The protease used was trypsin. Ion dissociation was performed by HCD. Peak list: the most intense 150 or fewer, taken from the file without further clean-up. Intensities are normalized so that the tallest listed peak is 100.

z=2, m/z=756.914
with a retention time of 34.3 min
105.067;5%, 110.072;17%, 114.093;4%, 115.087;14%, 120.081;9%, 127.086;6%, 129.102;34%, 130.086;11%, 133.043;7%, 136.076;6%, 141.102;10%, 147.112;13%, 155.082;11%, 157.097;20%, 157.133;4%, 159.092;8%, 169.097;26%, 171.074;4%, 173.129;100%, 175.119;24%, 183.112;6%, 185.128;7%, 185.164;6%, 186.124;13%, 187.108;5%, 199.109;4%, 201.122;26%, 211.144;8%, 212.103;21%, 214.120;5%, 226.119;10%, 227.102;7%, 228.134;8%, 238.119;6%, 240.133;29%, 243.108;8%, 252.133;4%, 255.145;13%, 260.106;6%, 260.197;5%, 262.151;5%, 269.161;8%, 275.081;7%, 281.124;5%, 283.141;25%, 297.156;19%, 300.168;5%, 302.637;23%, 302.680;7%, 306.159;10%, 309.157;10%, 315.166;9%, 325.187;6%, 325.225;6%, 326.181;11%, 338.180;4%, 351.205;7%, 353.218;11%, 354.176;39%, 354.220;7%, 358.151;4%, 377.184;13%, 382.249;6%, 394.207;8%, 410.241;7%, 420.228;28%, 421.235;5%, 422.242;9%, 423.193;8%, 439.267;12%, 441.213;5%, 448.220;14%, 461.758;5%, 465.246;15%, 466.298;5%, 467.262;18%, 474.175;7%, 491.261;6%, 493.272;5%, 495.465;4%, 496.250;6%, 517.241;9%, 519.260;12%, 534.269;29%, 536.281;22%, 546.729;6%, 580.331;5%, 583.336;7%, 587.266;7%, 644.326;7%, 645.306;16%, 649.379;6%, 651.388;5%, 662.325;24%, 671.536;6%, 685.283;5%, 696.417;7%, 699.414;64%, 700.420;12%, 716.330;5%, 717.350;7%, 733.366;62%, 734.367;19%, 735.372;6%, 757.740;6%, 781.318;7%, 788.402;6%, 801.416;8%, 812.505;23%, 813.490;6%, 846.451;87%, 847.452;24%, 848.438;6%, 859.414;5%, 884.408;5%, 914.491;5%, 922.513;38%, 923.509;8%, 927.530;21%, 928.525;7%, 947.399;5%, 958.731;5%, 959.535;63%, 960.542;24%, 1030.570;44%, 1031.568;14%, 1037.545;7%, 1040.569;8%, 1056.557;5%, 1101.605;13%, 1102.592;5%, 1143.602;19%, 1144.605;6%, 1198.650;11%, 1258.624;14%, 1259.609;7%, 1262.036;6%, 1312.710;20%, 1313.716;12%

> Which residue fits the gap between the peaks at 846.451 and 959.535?
The step is 113.084; leucine or isoleucine (L/I) has residue mass 113.084 and matches it.

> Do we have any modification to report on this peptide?
Yes, it has carbamidomethylation on C13.

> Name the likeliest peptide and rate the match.
SIGGPAAILAQNC(cam)IK 99%

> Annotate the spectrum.
* 147.112 = y1
* 260.197 = y2
* 420.228 = y3
* 534.269 = y4
* 662.325 = y5
* 733.366 = y6
* 846.451 = y7
* 959.535 = y8
* 1030.570 = y9
* 1101.605 = y10
* 1198.650 = y11
* 1312.710 = y13
* 201.122 = b2
* 315.166 = b4
* 129.102 = y1-H2O
* 130.086 = y1-NH3
* 517.241 = y4-NH3
* 645.306 = y5-NH3
* 716.330 = y6-NH3
* 183.112 = b2-H2O
* 240.133 = b3-H2O
* 297.156 = b4-H2O
* 394.207 = b5-H2O
* 465.246 = b6-H2O
* 536.281 = b7-H2O
* 173.129 = a2
* 127.086 = int GP-CO
* 141.102 = int PA-CO
* 155.082 = int GP
* 157.133 = int AI-CO
* 169.097 = int PA
* 185.128 = int AI
* 212.103 = int GGP
* 226.119 = int GPA
* 228.134 = int IGG
* 243.108 = int QN
* 275.081 = int NC(cam)
* 283.141 = int GGPA
* 325.187 = int IGGP
* 353.218 = int PAAI
* 466.298 = int PAAIL
* 474.175 = int AQNC(cam)
* 133.043 = Imm-C(cam)
* 421.235 = y3 M+1
* 734.367 = y6 M+1
* 735.372 = y6 M+2
* 847.452 = y7 M+1
* 960.542 = y8 M+1
* 1031.568 = y9 M+1
* 1313.716 = y13 M+1

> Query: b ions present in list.
b2 and b4.

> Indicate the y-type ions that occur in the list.
y1, y2, y3, y4, y5, y6, y7, y8, y9, y10, y11 and y13.

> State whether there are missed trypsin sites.
No missed cleavages.

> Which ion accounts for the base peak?
The peak at m/z 173.129 belongs to a2, i.e. the first 2 residues (SI), charge 1+, minus CO.